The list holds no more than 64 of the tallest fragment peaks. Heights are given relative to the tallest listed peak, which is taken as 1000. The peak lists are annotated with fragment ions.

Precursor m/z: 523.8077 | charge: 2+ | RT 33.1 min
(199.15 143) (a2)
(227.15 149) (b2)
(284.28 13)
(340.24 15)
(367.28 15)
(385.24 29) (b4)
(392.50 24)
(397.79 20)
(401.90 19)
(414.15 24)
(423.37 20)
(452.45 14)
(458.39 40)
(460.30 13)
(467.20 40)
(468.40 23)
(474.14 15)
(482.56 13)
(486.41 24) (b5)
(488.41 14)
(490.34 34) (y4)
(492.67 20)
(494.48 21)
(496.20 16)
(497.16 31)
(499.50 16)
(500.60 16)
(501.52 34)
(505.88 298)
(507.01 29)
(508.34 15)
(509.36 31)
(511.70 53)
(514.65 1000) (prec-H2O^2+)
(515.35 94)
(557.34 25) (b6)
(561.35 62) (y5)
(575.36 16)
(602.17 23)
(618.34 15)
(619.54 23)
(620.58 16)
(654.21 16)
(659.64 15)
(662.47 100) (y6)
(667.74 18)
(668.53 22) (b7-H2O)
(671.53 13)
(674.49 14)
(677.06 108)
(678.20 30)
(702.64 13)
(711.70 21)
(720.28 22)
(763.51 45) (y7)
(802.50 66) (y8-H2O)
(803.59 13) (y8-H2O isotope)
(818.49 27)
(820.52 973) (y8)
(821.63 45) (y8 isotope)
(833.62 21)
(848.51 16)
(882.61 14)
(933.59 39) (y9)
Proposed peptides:
1) LLGTTAETIK, 99%
Mods: none
Stretches of unproven order: E7-K10

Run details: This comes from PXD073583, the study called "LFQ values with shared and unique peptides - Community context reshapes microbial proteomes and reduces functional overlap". Synthetic consortia of gut-derived bacteria were grown as single cultures, pairwise cultures and four-member communities in YCFA medium with wheat straw fiber or fructose as the carbon source. Proteomes of cell pellets and supernatants were profiled to test how community partners, versus carbon source, shape each species' protein abundance and functional overlap. Sample conditions: medium: YCFA medium. Protein cleavage by trypsin. Peptides were fragmented with CID. Fragment m/z values are accurate only to about 0.5.